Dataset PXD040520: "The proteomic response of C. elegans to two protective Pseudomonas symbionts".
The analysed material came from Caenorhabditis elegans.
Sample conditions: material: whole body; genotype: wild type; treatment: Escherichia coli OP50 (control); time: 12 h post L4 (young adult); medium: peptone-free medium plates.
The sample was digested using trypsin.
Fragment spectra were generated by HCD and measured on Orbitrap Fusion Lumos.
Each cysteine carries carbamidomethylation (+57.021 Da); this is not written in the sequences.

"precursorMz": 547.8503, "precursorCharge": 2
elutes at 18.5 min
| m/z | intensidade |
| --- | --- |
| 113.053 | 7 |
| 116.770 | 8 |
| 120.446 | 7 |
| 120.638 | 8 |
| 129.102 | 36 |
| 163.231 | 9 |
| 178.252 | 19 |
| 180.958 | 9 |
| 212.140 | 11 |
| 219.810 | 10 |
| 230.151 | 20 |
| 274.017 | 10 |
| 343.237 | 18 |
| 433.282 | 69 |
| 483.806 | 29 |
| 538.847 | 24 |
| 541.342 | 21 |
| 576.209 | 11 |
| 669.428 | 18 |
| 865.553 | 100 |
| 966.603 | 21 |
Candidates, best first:
1) KTPVKPTPVK | 0.99
Molecular formula: C51H91N13O13
Precursor error: +0.1 ppm
Explained intensity: 79%
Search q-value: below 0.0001
Taxon: Caenorhabditis elegans
Measured neutral mass: 1093.686 Da
Residues whose order the peaks leave open: P3-V4, P6-T7, P8-K10
What each peak is: y3 at 343.237, y5 at 541.342, y6 at 669.428, y8 at 865.553, y8²⁺ at 433.282, y9 at 966.603, y9²⁺ at 483.806, b2 at 230.151, y1-H2O at 129.102, b2-H2O at 212.140, prec-H2O²⁺ at 538.847